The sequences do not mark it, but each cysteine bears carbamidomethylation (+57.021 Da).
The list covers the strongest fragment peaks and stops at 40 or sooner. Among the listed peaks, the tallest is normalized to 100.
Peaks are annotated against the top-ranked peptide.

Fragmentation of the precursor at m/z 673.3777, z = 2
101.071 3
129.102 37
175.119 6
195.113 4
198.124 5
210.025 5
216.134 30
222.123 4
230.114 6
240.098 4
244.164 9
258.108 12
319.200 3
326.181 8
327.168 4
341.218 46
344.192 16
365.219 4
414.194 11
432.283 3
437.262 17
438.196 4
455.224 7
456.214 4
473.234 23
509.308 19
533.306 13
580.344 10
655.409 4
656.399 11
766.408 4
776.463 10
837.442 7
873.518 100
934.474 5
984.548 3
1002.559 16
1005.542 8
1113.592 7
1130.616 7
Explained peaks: 101.07 (imm Q), 129.10 (y1-H2O), 195.11 (int(PP)), 198.12 (b2-H2O), 216.13 (b2), 230.11 (int(QE-CO)), 240.10 (int(QE-H2O)), 244.16 (y2), 258.11 (int(QE)), 326.18 (b3-H2O), 327.17 (b3-NH3), 341.22 (y3), 344.19 (b3), 365.22 (int(PPVA)), 437.26 (y9(2+)), 455.22 (b4-H2O), 473.23 (b4), 509.31 (y5), 533.31 (int(PPVAPA)), 580.34 (y6), 766.41 (b7), 776.46 (y8), 837.44 (b8), 873.52 (y9), 984.55 (y10-H2O), 1002.56 (y10), 1005.54 (b10), 1113.59 (y11-NH3), 1130.62 (y11)
Proposed peptide: SKQEPPVAPAPPK, probability 99%
Formula: C61H100N16O18; Calculated monoisotopic mass: 1344.7402 Da; Error: +0.5 ppm; Share of listed intensity explained: 88%; Order taken from the database: S1-K2, P6-V7, P9-A10, P12-K13

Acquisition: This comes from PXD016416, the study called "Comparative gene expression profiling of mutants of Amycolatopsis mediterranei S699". Species: Amycolatopsis mediterranei S699. Experimental condition: material: cells. Enzyme: trypsin. Measured on Q Exactive.